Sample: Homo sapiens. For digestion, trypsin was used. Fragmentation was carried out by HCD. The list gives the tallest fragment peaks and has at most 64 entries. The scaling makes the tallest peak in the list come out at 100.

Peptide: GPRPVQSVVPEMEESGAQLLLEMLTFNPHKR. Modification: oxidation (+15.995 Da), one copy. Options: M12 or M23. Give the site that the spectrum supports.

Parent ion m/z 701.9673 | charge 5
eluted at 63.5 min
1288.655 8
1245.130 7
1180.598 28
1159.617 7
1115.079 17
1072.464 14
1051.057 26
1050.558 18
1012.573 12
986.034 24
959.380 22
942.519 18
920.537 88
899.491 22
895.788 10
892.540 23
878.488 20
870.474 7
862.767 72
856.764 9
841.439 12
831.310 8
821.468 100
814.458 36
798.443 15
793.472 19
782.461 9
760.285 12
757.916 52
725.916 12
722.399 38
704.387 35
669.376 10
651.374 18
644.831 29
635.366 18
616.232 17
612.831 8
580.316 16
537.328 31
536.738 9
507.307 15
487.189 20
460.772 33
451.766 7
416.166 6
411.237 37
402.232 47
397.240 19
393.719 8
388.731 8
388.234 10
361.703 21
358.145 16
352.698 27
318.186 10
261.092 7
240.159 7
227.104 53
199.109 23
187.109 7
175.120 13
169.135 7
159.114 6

The site that agrees with y10 2+ at 644.831, y12 2+ at 757.916 and y13 2+ at 814.458 is M23 and not M12. The peptide is GPRPVQSVVPEMEESGAQLLLEM(+15.99)LTFNPHKR; the site is M23.

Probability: 99%
Peak assignments: 821.468 [b8] | 920.537 [b9] | 862.767 [y22 3+] | 227.104 [internal-PE] | 757.916 [y12 2+] | 402.232 [b8-H2O 2+] | 722.399 [b7] | 411.237 [b8 2+] | 814.458 [y13 2+] | 704.387 [b7-H2O] | 460.772 [b9 2+] | 537.328 [y4] | 644.831 [y10 2+] | 1180.598 [y20 2+] | 352.698 [b7-H2O 2+] | 1051.057 [y18 2+ isotope] | 986.034 [y17 2+] | 199.109 [internal-PE-CO] | 892.540 [a9] | 899.491 [y7] | 361.703 [b7 2+] | 878.488 [y14 2+] | 487.189 [internal-PEME] | 793.472 [a8] | 1050.558 [y18 2+] | 942.519 [y16 2+] | 651.374 [y5] | 635.366 [b6] | 616.232 [internal-PEMEE] | 1115.079 [y19 2+] | 358.145 [internal-PEM] | 507.307 [b5] | 798.443 [y6] | 175.120 [y1] | 725.916 [y12-CH4SO 2+] | 1012.573 [y8] | 318.186 [b6 2+] | 895.788 [y23 3+] | 782.461 [y13-CH4SO 2+] | 612.831 [y10-CH4SO 2+] | 1288.655 [y10] | 451.766 [b9-H2O 2+] | 1245.130 [y21 2+] | 261.092 [internal-EM] | 1159.617 [y9] | 187.109 [internal-SV] | 159.114 [internal-SV-CO]